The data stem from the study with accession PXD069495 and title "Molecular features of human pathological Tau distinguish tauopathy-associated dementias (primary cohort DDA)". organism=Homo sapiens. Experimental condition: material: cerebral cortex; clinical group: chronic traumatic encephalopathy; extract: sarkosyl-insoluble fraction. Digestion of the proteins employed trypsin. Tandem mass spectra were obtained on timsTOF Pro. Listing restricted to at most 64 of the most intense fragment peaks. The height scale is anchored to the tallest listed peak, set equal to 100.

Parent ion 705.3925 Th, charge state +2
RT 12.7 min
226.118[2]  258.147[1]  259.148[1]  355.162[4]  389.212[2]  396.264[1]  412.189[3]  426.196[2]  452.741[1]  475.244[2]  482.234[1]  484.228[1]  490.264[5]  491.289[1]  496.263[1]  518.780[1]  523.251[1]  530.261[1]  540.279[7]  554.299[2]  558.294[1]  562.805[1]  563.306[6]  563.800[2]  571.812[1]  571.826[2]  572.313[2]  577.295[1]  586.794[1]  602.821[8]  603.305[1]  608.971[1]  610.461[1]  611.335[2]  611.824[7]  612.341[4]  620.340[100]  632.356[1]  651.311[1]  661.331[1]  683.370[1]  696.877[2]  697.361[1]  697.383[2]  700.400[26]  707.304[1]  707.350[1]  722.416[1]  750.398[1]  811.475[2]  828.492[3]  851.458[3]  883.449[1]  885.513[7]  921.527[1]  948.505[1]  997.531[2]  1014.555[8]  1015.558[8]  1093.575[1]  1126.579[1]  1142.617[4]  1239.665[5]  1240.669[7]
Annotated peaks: y3 +NQK = 389.212; y4 +T = 490.264; y6 +PI = 700.400; y7 +K = 828.492; y8 +G = 885.513; y9 +E = 1014.555; y10 +Q = 1142.617; y10++ = 571.812; y11 +P = 1239.665; y11++ = 620.340; y2-NH3 = 258.147; y6-NH3 = 683.370; y7-NH3 = 811.475; y9-NH3 = 997.531; y10-H2O++ = 562.805; y10-NH3++ = 563.306; y11-H2O++ = 611.335; y11-NH3++ = 611.824; precursor-NH3++ = 696.877; internal PQ = 226.118; internal PQE = 355.162; internal PQEGK = 540.279; precursor-NH3++ isotope = 697.383; y9 isotope = 1015.558
Candidates, best first:
1. AVPQEGKPITNQK	confident, 99%
Modifications: none
Molecular formula: C61H104N18O20
Mass error: +2.1 ppm
Intensity explained: 75%
Backbone bonds with an ion: 8 of 12
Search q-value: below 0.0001
Protein match: Bleomycin hydrolase (BLMH, Q13867)
Protein's organism: Homo sapiens
Precursor neutral mass: 1408.770 Da
Peptide ends: one end was not made by the enzyme
Residues whose order the peaks leave open: A1-V2, P8-I9, N11-K13